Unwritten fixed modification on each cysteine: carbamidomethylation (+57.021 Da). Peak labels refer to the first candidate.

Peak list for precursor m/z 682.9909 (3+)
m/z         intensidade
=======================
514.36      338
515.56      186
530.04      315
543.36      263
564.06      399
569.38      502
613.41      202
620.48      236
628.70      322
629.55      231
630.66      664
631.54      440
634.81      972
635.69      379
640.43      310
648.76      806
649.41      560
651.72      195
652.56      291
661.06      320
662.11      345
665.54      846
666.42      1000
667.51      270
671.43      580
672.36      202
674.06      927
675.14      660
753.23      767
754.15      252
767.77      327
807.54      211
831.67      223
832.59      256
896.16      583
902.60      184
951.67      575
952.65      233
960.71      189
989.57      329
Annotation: [(514.36, "y4+"), (902.60, "y8+"), (989.57, "y9+ +S"), (564.06, "y10++ +H"), (620.48, "y11++ +I"), (753.23, "y13++ +HQ"), (896.16, "y17++"), (640.43, "y18+++ +Q"), (543.36, "b6+"), (530.04, "b10++"), (652.56, "b13++ +SAS"), (767.77, "b15++ +DD"), (831.67, "b16++ or y7+")]
Hits:
1) KQGGGDHQIHSASDDEIPR (confidence 0.99)
PTMs: none; Elemental formula: C83H131N29O32; Theoretical neutral mass: 2045.9515 Da; Mass error: -0.3 ppm; Intensity explained: 27%; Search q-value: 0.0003; Residues the ladder does not order: G3-D6, H7-Q8, A12-S13, E16-R19

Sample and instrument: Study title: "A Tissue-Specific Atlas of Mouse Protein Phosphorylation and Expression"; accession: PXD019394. The sample analysed here came from Mus musculus. Experimental condition: run type: fraction series; material: brain; extract: whole proteome, in-gel tryptic digest; fraction: 4. Protein cleavage by trypsin. Measured on LTQ Orbitrap (CID). Low-resolution MS/MS; allow 0.5 m/z on fragment masses.